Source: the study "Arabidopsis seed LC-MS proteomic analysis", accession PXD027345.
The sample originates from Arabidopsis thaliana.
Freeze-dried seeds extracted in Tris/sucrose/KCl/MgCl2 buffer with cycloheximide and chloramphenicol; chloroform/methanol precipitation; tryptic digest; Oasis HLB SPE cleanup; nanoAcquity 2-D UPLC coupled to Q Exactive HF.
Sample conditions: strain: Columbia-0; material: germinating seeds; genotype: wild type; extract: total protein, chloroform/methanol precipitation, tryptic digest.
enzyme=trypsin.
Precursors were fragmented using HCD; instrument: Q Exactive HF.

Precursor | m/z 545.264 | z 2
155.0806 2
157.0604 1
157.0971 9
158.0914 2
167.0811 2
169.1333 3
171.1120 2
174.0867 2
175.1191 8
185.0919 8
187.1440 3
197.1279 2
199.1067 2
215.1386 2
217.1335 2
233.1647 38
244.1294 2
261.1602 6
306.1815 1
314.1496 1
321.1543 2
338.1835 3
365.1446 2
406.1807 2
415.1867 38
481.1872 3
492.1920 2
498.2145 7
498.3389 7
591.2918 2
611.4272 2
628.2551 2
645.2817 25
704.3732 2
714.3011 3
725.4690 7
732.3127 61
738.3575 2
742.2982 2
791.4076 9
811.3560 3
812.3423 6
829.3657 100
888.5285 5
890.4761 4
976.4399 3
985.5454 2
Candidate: IFPSFC(cam)YR
Match probability: 0.99
Modifications: carbamidomethylation on C6 | Molecular formula: C52H72N12O12S | Calculated mass: 1088.5113 Da | Share of listed intensity explained: 82% | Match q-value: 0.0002 | Protein's organism: Arabidopsis thaliana | Observed mass: 1088.513 Da | Residues the ladder does not order: none
Peak annotations: 157.10 -> int(PS-CO), 158.09 -> y1-NH3, 167.08 -> int(PS-H2O), 175.12 -> y1, 185.09 -> int(PS), 233.16 -> a2, 261.16 -> b2, 321.15 -> y2-NH3, 338.18 -> y2, 406.18 -> y6-H2O++, 415.19 -> y6++, 481.19 -> y3-NH3, 492.19 -> int(PSFC(cam)), 498.21 -> y3, 628.26 -> y4-NH3, 645.28 -> y4, 714.30 -> y5-H2O, 732.31 -> y5, 811.36 -> y6-H2O, 812.34 -> y6-NH3, 829.37 -> y6, 976.44 -> y7